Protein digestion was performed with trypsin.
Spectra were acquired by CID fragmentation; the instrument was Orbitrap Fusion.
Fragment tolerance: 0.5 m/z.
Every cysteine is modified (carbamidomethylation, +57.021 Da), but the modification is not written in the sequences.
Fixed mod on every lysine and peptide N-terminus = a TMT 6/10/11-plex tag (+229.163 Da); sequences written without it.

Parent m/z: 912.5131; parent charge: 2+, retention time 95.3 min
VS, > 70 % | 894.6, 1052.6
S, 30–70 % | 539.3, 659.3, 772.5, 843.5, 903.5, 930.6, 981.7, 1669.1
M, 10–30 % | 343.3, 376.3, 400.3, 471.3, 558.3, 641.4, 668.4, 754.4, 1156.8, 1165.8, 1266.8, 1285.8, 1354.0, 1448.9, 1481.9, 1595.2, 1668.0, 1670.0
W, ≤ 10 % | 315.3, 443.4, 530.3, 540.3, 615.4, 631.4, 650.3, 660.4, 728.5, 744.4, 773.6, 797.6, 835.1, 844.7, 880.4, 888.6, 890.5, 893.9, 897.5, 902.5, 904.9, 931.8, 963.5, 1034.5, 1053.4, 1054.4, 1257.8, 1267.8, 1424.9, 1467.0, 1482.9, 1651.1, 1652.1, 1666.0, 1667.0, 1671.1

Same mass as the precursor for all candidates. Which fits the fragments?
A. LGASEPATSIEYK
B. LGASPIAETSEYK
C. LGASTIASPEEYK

Best fit: C

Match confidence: confident
Marked peaks: 376.3 -> y1; 539.3 -> y2; 668.4 -> y3; 797.6 -> y4; 894.6 -> y5; 981.7 -> y6; 1052.6 -> y7; 1165.8 -> y8; 1266.8 -> y9; 1354.0 -> y10; 1424.9 -> y11; 1481.9 -> y12; 343.3 -> b1; 400.3 -> b2; 471.3 -> b3; 558.3 -> b4; 659.3 -> b5; 772.5 -> b6; 843.5 -> b7; 930.6 -> b8; 1156.8 -> b10; 1285.8 -> b11; 1448.9 -> b12; 650.3 -> y3-H2O; 963.5 -> y6-H2O; 1034.5 -> y7-H2O; 641.4 -> b5-H2O; 754.4 -> b6-H2O; 315.3 -> a1; 443.4 -> a3; 530.3 -> a4; 631.4 -> a5; 744.4 -> a6; 902.5 -> a8; 1257.8 -> a11; 903.5 -> parent-H2O^2+; 660.4 -> b5 isotope; 773.6 -> b6 isotope; 1053.4 -> y7 isotope; 1482.9 -> y12 isotope